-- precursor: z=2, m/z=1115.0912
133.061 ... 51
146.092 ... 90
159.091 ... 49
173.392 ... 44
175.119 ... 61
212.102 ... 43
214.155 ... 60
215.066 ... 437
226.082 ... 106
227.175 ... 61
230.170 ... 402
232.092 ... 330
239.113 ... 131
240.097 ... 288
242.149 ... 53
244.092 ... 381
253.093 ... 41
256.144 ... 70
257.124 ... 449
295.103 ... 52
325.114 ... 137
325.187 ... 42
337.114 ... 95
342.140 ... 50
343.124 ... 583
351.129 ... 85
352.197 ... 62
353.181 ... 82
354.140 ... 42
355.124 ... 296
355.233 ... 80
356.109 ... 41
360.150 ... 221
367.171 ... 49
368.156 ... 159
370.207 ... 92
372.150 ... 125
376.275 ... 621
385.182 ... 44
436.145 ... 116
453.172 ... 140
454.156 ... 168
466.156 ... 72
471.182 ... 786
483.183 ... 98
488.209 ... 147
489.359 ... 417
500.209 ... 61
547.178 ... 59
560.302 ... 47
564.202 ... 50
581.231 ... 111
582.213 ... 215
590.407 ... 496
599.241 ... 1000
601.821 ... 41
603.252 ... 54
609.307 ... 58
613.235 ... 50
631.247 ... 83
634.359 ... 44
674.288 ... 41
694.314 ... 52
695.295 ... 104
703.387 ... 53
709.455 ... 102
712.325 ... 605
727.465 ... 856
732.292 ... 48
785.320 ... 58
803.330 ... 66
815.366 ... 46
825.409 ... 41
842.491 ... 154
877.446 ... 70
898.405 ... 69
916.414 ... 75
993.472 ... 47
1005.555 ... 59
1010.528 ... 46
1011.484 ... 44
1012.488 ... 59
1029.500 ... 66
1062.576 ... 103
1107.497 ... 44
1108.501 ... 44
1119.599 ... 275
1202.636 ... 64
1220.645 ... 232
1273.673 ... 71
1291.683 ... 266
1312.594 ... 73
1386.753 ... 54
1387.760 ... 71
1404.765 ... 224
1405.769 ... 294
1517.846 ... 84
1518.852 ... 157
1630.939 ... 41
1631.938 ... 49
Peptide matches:
1. (+42.01)-GDQQQLILATGGYDHTIK(+229.16) | confident, 99%
Formula: C95[13C]4H158N25[15N]O32 | Theoretical neutral mass: 2228.1640 Da | Precursor mass error: +1.7 ppm | Intensity explained: 72% | Cleavages seen: 16 of 17 | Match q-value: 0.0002 | From protein: Protein LST8 homolog (Lst8, Q9W328) | Species: Drosophila melanogaster | Observed mass: 2228.168 Da | Residues whose order the peaks leave open: G1-D2
Peaks accounted for: int. QL-28 = 214.155, b2 = 215.066, int. LI = 227.175, tag ion = 230.170, int. HT = 239.113, int. QL = 242.149, int. DQ = 244.092, int. DH = 253.093, int. QQ = 257.124, b3-18 = 325.114, b3 = 343.124, int. HTI = 352.197, int. DHT = 354.140, int. QLI = 355.233, int. QQL = 370.207, int. DQQ = 372.150, y1 = 376.275, int. QQQ = 385.182, b4-18 = 453.172, b4-17 = 454.156, b4 = 471.182, y2 = 489.359, int. DQQQ = 500.209, b5-18 = 581.231, b5-17 = 582.213, y3 = 590.407, b5 = 599.241, y9-18(2+) = 601.821, b6-18 = 694.314, b6-17 = 695.295, y4-18 = 709.455, b6 = 712.325, y4 = 727.465, b7 = 825.409, y5 = 842.491, y6 = 1005.555, y7 = 1062.576, y8 = 1119.599, y9-18 = 1202.636, y9 = 1220.645, y10-18 = 1273.673, y10 = 1291.683, y11-18 = 1386.753, y11-18 iso1 = 1387.760, y11 = 1404.765, y11 iso1 = 1405.769, y12 = 1517.846, y13 = 1630.939, y13 iso1 = 1631.938

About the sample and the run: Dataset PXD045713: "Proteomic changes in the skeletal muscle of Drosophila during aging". Biological source: Drosophila melanogaster. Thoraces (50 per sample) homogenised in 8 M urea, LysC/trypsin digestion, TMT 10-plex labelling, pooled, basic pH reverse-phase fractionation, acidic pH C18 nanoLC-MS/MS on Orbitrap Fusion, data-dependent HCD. Recorded for this sample: run type: fraction series; strain: w1118; material: thorax (skeletal muscle), male; mixed conditions: age 1 week and 8 weeks; fraction: 10. The proteins were cleaved with trypsin. Measured on Orbitrap Fusion (HCD).